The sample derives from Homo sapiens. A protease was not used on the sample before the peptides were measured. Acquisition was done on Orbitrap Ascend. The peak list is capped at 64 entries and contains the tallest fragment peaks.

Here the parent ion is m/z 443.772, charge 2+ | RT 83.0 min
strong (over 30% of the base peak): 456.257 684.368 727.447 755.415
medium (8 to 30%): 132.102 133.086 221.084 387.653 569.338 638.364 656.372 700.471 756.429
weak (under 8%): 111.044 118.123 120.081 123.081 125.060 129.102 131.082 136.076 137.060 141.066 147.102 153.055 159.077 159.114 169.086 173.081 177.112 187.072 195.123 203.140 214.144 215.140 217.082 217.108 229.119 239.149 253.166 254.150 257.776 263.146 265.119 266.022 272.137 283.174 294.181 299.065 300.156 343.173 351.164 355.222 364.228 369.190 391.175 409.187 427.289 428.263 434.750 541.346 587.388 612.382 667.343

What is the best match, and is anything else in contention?
GELRISVL (high, 99%)

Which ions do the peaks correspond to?
456.257 is b4+, 656.372 is b6+, 132.102 is y1+, 569.338 is b5+, 700.471 is y6+, 638.364 is b6-H2O+, 159.077 is a2+, 541.346 is a5+, 587.388 is y5+, 428.263 is a4+, 187.072 is b2+, 300.156 is b3+

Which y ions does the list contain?
y1, y5 and y6.